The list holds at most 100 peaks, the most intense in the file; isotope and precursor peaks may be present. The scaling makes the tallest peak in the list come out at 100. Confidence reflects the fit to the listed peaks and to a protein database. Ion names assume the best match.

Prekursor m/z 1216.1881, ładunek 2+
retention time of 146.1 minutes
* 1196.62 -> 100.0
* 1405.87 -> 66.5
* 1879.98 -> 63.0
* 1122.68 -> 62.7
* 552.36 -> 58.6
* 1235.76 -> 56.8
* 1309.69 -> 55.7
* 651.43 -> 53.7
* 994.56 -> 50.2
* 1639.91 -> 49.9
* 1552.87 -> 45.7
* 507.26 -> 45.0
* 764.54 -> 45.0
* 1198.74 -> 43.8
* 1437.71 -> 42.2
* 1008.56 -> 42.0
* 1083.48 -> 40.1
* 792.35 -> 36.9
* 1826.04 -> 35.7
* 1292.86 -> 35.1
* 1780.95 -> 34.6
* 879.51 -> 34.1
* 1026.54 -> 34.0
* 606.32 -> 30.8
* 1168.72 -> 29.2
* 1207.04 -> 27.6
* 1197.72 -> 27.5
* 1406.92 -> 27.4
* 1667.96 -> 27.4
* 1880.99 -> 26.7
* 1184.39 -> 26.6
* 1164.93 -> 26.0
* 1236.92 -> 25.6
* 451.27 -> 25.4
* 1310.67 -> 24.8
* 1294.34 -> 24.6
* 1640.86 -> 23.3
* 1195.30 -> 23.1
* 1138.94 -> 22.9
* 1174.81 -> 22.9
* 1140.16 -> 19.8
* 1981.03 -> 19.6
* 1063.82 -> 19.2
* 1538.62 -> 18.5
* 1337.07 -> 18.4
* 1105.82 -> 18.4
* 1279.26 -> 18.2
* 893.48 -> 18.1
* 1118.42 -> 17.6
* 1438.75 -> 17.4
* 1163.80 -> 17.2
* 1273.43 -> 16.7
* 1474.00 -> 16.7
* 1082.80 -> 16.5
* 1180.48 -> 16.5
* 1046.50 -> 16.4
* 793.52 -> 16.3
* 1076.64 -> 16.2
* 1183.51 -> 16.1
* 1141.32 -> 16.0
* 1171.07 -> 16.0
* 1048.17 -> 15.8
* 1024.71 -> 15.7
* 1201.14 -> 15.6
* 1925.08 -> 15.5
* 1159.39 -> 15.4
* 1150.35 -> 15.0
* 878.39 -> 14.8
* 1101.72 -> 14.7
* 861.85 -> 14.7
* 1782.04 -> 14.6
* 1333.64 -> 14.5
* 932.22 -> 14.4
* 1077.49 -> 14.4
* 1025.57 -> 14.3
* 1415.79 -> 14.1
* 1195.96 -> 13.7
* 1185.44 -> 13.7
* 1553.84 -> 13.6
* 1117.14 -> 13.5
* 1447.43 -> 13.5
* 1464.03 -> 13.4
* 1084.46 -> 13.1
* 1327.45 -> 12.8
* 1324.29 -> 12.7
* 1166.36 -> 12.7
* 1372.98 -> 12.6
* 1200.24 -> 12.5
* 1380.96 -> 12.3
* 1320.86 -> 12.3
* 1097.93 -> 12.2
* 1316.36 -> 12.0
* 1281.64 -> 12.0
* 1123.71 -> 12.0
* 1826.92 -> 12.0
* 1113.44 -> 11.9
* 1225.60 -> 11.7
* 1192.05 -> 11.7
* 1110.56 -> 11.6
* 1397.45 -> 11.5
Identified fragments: y1 at 451.27, b2 at 507.26, y2 at 552.36, b3 at 606.32, y3 at 651.43, y4 at 764.54, b4 at 792.35, b4 iso1 at 793.52, b5 at 879.51, y5 at 893.48, y6 at 994.56, b6-H2O at 1008.56, b6 at 1026.54, b7 at 1083.48, b7 iso1 at 1084.46, y7 at 1122.68, y7 iso1 at 1123.71, b8 at 1196.62, b8 iso1 at 1197.72, precursor-H2O²⁺ at 1207.04, y8 at 1235.76, y8 iso1 at 1236.92, b9 at 1309.69, b9 iso1 at 1310.67, y10 at 1405.87, y10 iso1 at 1406.92, b10 at 1437.71, b10 iso1 at 1438.75, y11 at 1552.87, y11 iso1 at 1553.84, y12 at 1639.91, y12 iso1 at 1640.86, b12 at 1667.96, b13 at 1780.95, b13 iso1 at 1782.04, y13 at 1826.04, y13 iso1 at 1826.92, b14 at 1879.98, b14 iso1 at 1880.99, y14 at 1925.08, b15 at 1981.03
Proposed sequence: [TMTpro]-SDVWSFGILQTELVTK[TMTpro]
Chance of being right: 99%
Mass error: -1.6 ppm
Bond coverage: 14 of 15
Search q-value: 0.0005
Protein match: Tyrosine-protein kinase Yes (YES1, P07947)
Species: Homo sapiens
Precursor neutral mass: 2430.362 Da

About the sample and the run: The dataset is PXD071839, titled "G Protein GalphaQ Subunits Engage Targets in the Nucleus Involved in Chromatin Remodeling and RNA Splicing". The sample was taken from Homo sapiens. Sample conditions: strain: HEK293A; material: cells; extract: streptavidin pulldown of biotinylated proteins; multiplexed conditions: Galphaq(Q209L)-TurboID, Galphaq(wild type)-TurboID, TurboID-CaaX control. Digestion was done with trypsin. Instrument and fragmentation method: Orbitrap Fusion, CID. Fragments were measured at unit resolution, so match them within 0.5 m/z.